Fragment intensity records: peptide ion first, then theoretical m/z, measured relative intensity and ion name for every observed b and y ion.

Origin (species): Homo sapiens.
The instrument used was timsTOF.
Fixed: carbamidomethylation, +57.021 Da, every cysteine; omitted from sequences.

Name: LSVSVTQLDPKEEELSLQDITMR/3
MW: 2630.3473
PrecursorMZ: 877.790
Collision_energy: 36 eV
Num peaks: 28
306.16 38 y2
387.22 36 b4
407.21 47 y3
438.73 53 y7++
482.25 33 y8++
486.29 58 b5
520.29 100 y4
538.79 83 y9++
635.32 29 y5
649.35 61 b12++
713.87 45 b13++
715.40 34 b7
763.38 50 y6
828.48 28 b8
844.93 41 y14++
876.46 71 y7
878.45 65 b16++
958.99 95 y16++
963.49 60 y8
999.03 42 b18++
1023.01 67 y17++
1056.54 41 b19++
1073.54 64 y18++
1123.07 29 y19++
1166.59 31 y20++
1216.12 27 y21++
1259.64 50 y22++
1555.79 31 b14

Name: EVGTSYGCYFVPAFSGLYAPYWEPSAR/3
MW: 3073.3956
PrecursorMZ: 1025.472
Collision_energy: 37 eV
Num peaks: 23
387.19 11 b4
430.24 23 y4
474.22 38 b5
503.24 100 y8++
538.76 19 y9++
559.28 44 y5
637.28 32 b6
745.36 19 y6
748.86 46 y13++
854.33 15 b8
906.44 25 y16++
908.43 17 y7
955.98 40 y17++
1005.48 58 y8
1017.40 28 b9
1076.52 42 y9
1164.47 27 b10
1239.58 53 y10
1263.54 19 b11
1352.66 13 y11
1360.59 20 b12
1409.68 13 y12
1578.69 21 b14

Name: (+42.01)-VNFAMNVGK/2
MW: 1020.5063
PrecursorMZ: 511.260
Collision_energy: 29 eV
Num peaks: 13
204.13 14 y2
256.13 18 b2
303.20 54 y3
403.20 31 b3
417.25 29 y4
474.23 35 b4
548.29 100 y5
605.28 13 b5
619.32 75 y6
719.32 21 b6
766.39 59 y7
875.41 17 b8
880.43 56 y8

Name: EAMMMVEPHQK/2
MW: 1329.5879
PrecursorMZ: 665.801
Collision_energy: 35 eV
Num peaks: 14
275.17 25 y2
332.13 33 b3
412.23 19 y3
463.17 32 b4
509.28 100 y4
594.21 23 b5
638.33 17 y5
693.28 15 b6
737.39 58 y6
822.32 10 b7
868.43 44 y7
999.48 33 y8
1056.43 22 b9
1130.52 25 y9

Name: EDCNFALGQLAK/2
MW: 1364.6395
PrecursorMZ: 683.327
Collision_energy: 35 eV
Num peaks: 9
331.23 94 y3
405.11 89 b3
516.31 95 y5
519.15 100 b4
629.40 53 y6
700.44 47 y7
737.26 53 b6
847.50 80 y8
850.34 68 b7

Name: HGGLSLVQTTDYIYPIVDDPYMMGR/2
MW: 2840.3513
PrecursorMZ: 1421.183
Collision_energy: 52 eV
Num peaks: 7
754.34 83 y6
869.36 31 y7
984.39 100 y8
1109.56 48 b11
1293.60 29 y11
1385.71 27 b13
1569.74 28 y13

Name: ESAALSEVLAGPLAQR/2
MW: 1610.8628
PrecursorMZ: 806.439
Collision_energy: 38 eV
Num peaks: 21
288.12 64 b3
303.18 38 y2
359.16 37 b4
374.21 15 y3
472.24 48 b5
559.27 21 b6
584.35 30 y5
641.37 100 y6
688.31 55 b7
712.41 78 y7
787.38 64 b8
825.49 50 y8
900.47 23 b9
924.56 54 y9
971.50 24 b10
1028.53 19 b11
1053.61 21 y10
1140.64 22 y11
1253.72 11 y12
1324.76 10 y13
1437.76 21 b15

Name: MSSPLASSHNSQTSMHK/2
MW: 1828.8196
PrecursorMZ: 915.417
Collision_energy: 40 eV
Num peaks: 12
284.17 39 y2
306.11 85 b3
502.24 100 y4
516.25 76 b5
587.29 56 b6
818.38 46 y7
898.41 44 b9
932.43 49 y8
1156.52 75 y10
1227.54 100 b12
1243.55 48 y11
1328.59 77 b13

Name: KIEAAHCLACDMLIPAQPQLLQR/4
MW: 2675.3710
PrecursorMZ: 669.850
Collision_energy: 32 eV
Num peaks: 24
377.73 39 y6++
416.26 24 y3
442.27 26 b4
497.76 20 b9++
513.30 12 b5
525.81 33 y9++
529.35 29 y4
577.78 12 b10++
635.29 37 b11++
650.36 24 b6
657.40 27 y5
700.81 100 b12++
754.46 18 y6
757.35 55 b13++
810.39 12 b7
813.89 30 b14++
882.52 21 y7
923.48 8 b8
953.55 14 y8
994.51 13 b9
1050.61 17 y9
1276.77 14 y11
1513.70 12 b13
1626.78 8 b14